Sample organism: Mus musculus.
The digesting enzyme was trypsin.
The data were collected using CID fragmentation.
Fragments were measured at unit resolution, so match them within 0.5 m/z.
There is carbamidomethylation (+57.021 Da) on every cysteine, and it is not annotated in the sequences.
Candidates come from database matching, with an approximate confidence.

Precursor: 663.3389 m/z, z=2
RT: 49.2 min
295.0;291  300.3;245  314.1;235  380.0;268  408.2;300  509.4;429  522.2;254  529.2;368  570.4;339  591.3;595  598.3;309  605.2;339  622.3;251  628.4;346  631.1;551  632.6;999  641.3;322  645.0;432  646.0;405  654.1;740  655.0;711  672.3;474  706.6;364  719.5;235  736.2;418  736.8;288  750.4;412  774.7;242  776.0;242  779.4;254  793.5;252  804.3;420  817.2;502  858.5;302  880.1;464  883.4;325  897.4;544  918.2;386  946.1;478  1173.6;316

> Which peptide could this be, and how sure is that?
- ADLEM(ox)QIENLK(+6): 0.99

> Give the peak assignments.
380.0 = y3; 509.4 = y4; 622.3 = y5; 750.4 = y6; 897.4 = y7; 570.4 = y9^2+; 300.3 = b3; 817.2 = b7; 1173.6 = b10; 654.1 = precursor-18^2+

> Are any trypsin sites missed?
The peptide contains none.

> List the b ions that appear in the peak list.
b3, b7 and b10.

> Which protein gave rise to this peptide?
Keratin, type I cytoskeletal 17 (Krt17, Q9QWL7), residues 202 to 212; number of other genes with the same peptide: 1.

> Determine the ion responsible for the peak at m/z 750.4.
The peak at m/z 750.4 is y6: the last 6 residues (QIENLK), charge 1+.